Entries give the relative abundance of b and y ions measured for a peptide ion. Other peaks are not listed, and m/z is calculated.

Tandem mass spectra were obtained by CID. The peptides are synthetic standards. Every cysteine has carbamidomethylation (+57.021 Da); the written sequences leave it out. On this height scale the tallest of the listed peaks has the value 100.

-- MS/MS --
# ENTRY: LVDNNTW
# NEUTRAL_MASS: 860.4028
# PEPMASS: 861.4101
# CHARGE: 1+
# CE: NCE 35
No.|peak_mz|RA|label
1|306.145|3|y2
2|420.188|4|y3
3|442.230|14|b4
4|534.231|9|y4
5|556.273|61|b5
6|649.258|34|y5
7|657.320|100|b6
8|748.326|9|y6

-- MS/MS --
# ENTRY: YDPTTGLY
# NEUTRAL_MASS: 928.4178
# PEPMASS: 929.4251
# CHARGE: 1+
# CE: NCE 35
No.|peak_mz|RA|label
1|453.234|3|y4
2|578.246|6|b5
3|635.267|9|b6
4|651.335|46|y6
5|748.351|100|b7

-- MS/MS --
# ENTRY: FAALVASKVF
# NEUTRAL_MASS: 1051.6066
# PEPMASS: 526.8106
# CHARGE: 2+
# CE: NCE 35
No.|peak_mz|RA|label
1|166.086|29|y1
2|219.113|1|b2
3|265.155|9|y2
4|290.150|3|b3
5|393.250|4|y3
6|394.737|15|b8 2+
7|403.234|7|b4
8|444.271|49|b9 2+
9|453.276|5|y9 2+
10|480.282|8|y4
11|502.302|18|b5
12|551.319|18|y5
13|573.340|6|b6
14|650.387|12|y6
15|660.372|5|b7
16|763.471|3|y7
17|788.466|24|b8
18|834.508|3|y8
19|887.535|100|b9

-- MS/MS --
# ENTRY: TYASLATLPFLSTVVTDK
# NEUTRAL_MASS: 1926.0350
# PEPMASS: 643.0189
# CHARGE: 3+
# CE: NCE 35
No.|peak_mz|RA|label
1|265.118|29|b2
2|336.155|7|b3
3|363.187|21|y3
4|423.187|7|b4
5|431.748|14|y8 2+
6|462.256|43|y4
7|536.271|93|b5
8|553.808|100|y10 2+
9|561.324|29|y5
10|607.309|36|b6
11|610.350|29|y11 2+
12|662.372|29|y6
13|696.393|14|y13 2+
14|708.356|14|b7
15|749.404|64|y7
16|796.451|14|y15 2+
17|821.440|29|b8
18|831.969|50|y16 2+
19|862.488|14|y8
20|1009.556|14|y9
21|1065.562|7|b10
22|1106.609|29|y10

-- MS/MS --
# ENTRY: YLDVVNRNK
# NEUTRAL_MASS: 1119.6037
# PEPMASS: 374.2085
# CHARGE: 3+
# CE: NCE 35
No.|peak_mz|RA|label
1|277.155|9|b2
2|315.688|2|y5 2+
3|365.222|5|y6 2+
4|422.735|100|y7 2+
5|479.277|30|y8 2+

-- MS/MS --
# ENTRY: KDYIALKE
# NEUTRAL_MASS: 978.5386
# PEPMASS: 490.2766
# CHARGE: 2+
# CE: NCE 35
No.|peak_mz|RA|label
1|148.060|5|y1
2|230.642|2|y4 2+
3|244.129|10|b2
4|260.642|2|b4 2+
5|276.155|21|y2
6|296.160|2|b5 2+
7|368.716|3|y6 2+
8|389.239|17|y3
9|407.193|8|b3
10|416.750|9|b7 2+
11|426.229|20|y7 2+
12|460.277|28|y4
13|520.277|11|b4
14|573.361|13|y5
15|591.314|20|b5
16|704.398|100|b6
17|736.424|37|y6
18|832.493|34|b7
19|851.451|69|y7